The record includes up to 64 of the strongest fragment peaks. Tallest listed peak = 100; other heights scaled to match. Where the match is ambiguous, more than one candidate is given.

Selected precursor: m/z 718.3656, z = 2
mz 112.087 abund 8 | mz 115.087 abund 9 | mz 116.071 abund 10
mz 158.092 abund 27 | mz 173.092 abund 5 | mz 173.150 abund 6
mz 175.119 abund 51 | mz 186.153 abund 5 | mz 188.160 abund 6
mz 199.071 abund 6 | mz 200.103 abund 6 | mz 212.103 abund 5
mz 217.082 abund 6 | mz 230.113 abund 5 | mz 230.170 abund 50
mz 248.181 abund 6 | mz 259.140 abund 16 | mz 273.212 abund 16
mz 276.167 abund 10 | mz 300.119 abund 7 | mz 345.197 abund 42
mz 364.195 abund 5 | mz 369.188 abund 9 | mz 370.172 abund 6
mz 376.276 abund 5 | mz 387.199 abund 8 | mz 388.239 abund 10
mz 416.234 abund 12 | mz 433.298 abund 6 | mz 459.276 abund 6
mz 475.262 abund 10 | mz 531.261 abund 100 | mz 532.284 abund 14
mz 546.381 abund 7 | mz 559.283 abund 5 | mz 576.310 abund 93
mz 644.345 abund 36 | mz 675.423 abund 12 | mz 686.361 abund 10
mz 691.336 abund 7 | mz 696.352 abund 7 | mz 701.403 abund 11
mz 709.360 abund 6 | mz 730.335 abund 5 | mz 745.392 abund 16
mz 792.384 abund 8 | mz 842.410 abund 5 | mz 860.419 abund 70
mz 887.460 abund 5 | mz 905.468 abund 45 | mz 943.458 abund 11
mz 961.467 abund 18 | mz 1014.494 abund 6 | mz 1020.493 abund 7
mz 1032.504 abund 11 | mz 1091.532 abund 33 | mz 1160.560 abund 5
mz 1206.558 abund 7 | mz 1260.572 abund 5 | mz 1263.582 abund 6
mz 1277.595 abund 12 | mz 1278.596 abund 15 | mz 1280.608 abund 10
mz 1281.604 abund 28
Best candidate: [+229.1629]-DADLTDTAQTR
Confidence: almost certain, 99%
Other candidates: -
Modified residues: a TMT 6/10/11-plex tag on the N-terminus
Elemental formula: C55[13C]4H99N16[15N]O24
Error: +0.9 ppm
Explained intensity: 75%
Cleavages seen: 10 of 10
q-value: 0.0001
Precursor neutral mass: 1434.717 Da
Fragment annotation:
b3 531.261
y5 576.310
b6 860.419
y1 175.119
whole tag 230.170
y8 905.468
b1 345.197
b4 644.345
y10 1091.532
y1-NH3 158.092
b7 961.467
y2-NH3 259.140
b5 745.392
b2 416.234
b7-H2O 943.458
b8 1032.504
a2 388.239
y4 475.262
y2 276.167
y3-NH3 387.199
y7 792.384
immonium R-NH3 112.087
y6 691.336
y9 1020.493
internal TD 217.082
b8-H2O 1014.494
internal AQ 200.103
internal TD-H2O 199.071
precursor-H2O++ 709.360
b9 1160.560
internal QT 230.113
internal QT-H2O 212.103
b6-H2O 842.410
y5-NH3 559.283
internal TA 173.092
y8-H2O 887.460

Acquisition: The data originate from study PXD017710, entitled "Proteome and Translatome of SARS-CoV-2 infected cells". The biological material was derived from Homo sapiens. Recorded for this sample: run type: fraction series; material: cells; fraction: 1. Protein cleavage by trypsin. Which instrument and fragmentation? Q Exactive HF and HCD.